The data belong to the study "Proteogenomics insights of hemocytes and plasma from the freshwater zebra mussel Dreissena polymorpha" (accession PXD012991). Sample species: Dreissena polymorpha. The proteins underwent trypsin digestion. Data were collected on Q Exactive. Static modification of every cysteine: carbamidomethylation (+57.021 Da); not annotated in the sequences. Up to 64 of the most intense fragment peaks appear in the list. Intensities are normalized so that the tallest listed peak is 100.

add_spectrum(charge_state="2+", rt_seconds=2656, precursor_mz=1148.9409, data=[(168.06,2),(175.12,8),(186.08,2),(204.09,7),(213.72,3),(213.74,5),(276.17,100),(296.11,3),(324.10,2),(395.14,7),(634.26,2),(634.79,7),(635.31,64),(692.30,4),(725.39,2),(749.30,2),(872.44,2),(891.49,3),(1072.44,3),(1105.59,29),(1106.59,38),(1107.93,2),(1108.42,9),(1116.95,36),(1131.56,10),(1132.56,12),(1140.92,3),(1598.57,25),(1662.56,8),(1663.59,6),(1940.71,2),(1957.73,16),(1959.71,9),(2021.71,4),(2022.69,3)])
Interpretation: CYACPM[Oxidation]DDTTCRDPFDTR, 90%
Mods: oxidation on M6
Chemical formula: C91H137N27O35S4
Precursor error: +0.8 ppm
Explained intensity: 53%
Explained peaks:
- y1, 175.12
- y2, 276.17
- a2, 296.11
- b2, 324.10
- b3, 395.14
- y10^2, 634.79
- y5, 635.31
- y11^2, 692.30
- b13-CH4SO, 1598.57
- b13, 1662.56
- b16, 2021.71